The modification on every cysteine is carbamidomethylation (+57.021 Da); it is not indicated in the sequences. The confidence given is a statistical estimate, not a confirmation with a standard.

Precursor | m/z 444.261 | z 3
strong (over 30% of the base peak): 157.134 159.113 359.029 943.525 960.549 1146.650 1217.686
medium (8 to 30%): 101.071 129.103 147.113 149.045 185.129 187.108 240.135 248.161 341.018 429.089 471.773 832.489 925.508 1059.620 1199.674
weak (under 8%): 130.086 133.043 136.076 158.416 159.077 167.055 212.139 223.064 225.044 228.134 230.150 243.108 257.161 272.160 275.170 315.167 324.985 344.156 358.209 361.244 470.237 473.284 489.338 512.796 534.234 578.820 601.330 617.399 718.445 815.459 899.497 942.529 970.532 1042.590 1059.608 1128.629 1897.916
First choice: IASVQNTQKITK
Certainty: almost certain
Chemical formula: C57H103N17O19; Monoisotopic mass: 1329.7616 Da; Protein's organism: Escherichia coli
Interpreted peaks: 101.07 (immonium Q), 129.10 (y1-H2O+), 130.09 (y1-NH3+), 147.11 (y1+), 157.13 (a2+), 159.08 (int(AS)), 159.11 (int(SV-CO)), 185.13 (b2+), 187.11 (int(SV)), 228.13 (int(VQ)), 230.15 (y2-H2O+), 243.11 (int(QN)), 248.16 (y2+), 257.16 (int(QK)), 272.16 (b3+), 315.17 (int(SVQ)), 344.16 (int(QNT)), 358.21 (int(TQK)), 361.24 (y3+), 471.77 (y8-H2O++), 489.34 (y4+), 617.40 (y5+), 718.45 (y6+), 815.46 (y7-NH3+), 832.49 (y7+), 942.53 (y8-H2O+), 943.53 (y8-NH3+), 960.55 (y8+), 970.53 (b9+), 1042.59 (y9-NH3+), 1059.62 (y9+), 1128.63 (y10-H2O+), 1146.65 (y10+), 1199.67 (y11-H2O+), 1217.69 (y11+)

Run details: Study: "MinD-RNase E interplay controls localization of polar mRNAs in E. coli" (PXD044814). The sample is from Escherichia coli. Minicells purified and lysed; anti-GFP pull-down of MS2-GFP-bound mRNA-protein complexes; on-bead trypsin digestion, C18 stage tips; nano-UPLC (Easy-nLC1000) 240-min gradient on Q Exactive Plus, HCD; MaxQuant/Perseus analysis. The sample: strain: chi1488 (minicell-producing); material: minicells (cell poles); extract: anti-GFP pull-down of MS2-GFP-bound RNA, on-bead tryptic digest. Proteolytic enzyme: trypsin. MS instrument: Q Exactive Plus. Note that fragments of known charge are reported as if singly charged.